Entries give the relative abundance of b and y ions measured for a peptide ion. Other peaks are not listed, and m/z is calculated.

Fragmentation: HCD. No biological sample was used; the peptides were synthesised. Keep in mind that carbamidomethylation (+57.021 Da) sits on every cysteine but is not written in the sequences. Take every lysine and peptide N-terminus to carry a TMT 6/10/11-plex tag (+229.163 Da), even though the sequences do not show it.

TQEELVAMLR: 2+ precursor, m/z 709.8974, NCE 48
175.119	0.790 y1
288.203	0.110 y2
331.218	0.240 b1
419.243	0.080 y3
459.276	0.250 b2
490.281	0.150 y4
588.319	0.350 b3
589.349	0.110 y5
702.433	0.130 y6
717.362	1.000 b4
830.446	0.590 b5
929.514	0.230 b6
960.518	0.040 y8
1000.551	0.090 b7
1088.577	0.030 y9

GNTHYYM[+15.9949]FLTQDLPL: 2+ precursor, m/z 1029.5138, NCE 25
229.155	0.170 y2
342.239	0.020 y3
502.282	0.010 b3
556.755	0.030 b7++
630.289	0.100 b8++
639.341	0.030 b4
686.831	0.140 b9++
737.355	0.060 b10++
801.385	0.060 b11++
802.405	0.040 b5
858.898	1.000 b12++
915.440	0.360 b13++
963.966	0.040 b14++
965.468	0.030 b6
1112.503	0.030 b7
1259.572	0.020 b8
1372.656	0.040 b9
1716.789	0.010 b12
1829.873	0.010 b13

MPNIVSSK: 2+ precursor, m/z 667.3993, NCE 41
361.211	1.000 b1
376.276	0.300 y1
458.263	0.040 b2
463.308	0.330 y2
550.340	0.830 y3
572.306	0.290 b3
649.408	0.480 y4
685.390	0.240 b4
762.492	0.160 y5
784.459	0.120 b5
871.491	0.050 b6
876.535	0.110 y6
958.523	0.020 b7
973.588	0.650 y7